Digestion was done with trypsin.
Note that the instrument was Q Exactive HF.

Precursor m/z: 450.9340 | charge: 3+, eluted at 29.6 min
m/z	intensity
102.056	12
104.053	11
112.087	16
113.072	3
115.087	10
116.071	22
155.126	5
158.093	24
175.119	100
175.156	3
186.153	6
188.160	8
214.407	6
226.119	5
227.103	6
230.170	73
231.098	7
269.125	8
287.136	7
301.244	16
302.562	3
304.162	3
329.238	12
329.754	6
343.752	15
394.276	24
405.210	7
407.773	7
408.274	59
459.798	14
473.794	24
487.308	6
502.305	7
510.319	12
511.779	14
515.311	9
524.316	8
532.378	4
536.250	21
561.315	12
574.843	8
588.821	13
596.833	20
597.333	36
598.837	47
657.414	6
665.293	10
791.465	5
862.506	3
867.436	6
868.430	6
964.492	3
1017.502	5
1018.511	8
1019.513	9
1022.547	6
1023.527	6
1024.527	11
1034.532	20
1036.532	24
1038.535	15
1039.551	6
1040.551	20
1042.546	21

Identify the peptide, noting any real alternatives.
[TMT6plex]-VK[TMT6plex]EMTER
Certainty: 99%

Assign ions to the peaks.
  102.056 immonium E
  104.053 immonium M
  112.087 immonium R-NH3
  158.093 y1-NH3
  175.119 y1
  230.170 intact tag
  287.136 y2-NH3
  301.244 a1
  304.162 y2
  329.238 b1
  343.752 b2++
  405.210 y3
  408.274 b3++
  473.794 b4++
  511.779 y6++
  515.311 b5-H2O++
  524.316 b5++
  536.250 y4
  665.293 y5
  1022.547 y6

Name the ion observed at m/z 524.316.
What appears at m/z 524.316 is b5++, namely the first 5 residues (VKEMT), charge 2+.

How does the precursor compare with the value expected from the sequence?
Compared with the calculated m/z (450.9320), the error amounts to +4.4 ppm.

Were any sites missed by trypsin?
The number of missed sites is 1: after K2.